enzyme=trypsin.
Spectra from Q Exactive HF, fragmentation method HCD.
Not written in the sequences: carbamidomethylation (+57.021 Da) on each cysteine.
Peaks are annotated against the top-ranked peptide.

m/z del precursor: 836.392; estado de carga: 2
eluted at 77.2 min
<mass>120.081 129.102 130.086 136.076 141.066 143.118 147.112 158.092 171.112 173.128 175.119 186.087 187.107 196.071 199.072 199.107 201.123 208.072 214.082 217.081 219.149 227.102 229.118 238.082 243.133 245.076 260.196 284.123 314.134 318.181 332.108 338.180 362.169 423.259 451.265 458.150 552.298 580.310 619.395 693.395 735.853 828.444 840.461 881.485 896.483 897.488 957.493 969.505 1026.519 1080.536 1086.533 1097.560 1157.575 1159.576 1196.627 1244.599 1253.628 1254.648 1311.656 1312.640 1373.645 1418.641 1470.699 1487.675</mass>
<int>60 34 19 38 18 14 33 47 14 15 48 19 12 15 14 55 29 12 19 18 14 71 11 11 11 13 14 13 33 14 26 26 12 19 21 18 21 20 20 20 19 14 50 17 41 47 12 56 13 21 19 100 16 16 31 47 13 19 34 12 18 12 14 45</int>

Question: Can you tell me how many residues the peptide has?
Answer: It contains 14 residues.

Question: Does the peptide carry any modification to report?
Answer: Negative.

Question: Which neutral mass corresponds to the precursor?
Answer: Applying (m/z − 1.00728) × 2 yields 1670.769 Da.

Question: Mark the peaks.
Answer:
175.119: y1 +R
338.180: y2 +Y
451.265: y3 +I
580.310: y4 +E
693.395: y5 +L
840.461: y6 +F
969.505: y7 +E
1097.560: y8 +Q
1196.627: y9 +V
1311.656: y10 +D
158.092: y1-NH3
1080.536: y8-NH3
214.082: b3-H2O
458.150: b5-H2O
332.108: int SED
120.081: Imm-F
136.076: Imm-Y

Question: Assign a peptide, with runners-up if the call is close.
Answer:
1. GSSEDVQEFLEIYR: 99%

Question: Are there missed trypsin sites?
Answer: None were missed.

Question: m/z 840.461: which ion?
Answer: Assignment for m/z 840.461: y6, i.e. the last 6 residues (FLEIYR), charge 1+.

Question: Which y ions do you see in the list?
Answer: y1, y2, y3, y4, y5, y6, y7, y8, y9 and y10.